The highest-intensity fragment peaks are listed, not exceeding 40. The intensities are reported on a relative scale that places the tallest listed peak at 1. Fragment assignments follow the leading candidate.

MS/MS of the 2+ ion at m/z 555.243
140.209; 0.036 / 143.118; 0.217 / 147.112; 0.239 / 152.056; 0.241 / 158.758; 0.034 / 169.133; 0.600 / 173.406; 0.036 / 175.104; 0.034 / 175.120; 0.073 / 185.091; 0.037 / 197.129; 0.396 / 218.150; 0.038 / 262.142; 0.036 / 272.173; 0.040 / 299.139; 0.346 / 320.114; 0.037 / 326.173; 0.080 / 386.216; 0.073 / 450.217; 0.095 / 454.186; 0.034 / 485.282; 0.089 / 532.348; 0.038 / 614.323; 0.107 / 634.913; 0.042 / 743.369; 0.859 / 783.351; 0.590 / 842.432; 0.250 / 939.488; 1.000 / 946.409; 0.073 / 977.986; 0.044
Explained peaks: 147.11 (y1), 262.14 (y2), 450.22 (y4), 783.35 (y7), 946.41 (y8), 299.14 (a2)
Peptide: YYGFESTDK
Estimated confidence: very strong, 99%
PTMs: none
Chemical formula: C51H68N10O18
Theoretical neutral mass: 1108.4713 Da
Bond coverage: 5 of 8
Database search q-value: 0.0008
Source protein: Maternal embryonic leucine zipper kinase (pig-1, U4PR86)
Taxon: Caenorhabditis elegans
Residues whose order the peaks leave open: G3-E5, S6-T7

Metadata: Species sampled: Caenorhabditis elegans. Conditions of this sample: material: whole worm lysate, RNA bait pulldown; time: gravid adult; medium: NGM plates with E. coli HB101. Enzyme used for proteolysis: trypsin. Which instrument? Q Exactive. These are deconvoluted peaks, so an ion of higher charge, the precursor included, can appear at its 1+ m/z.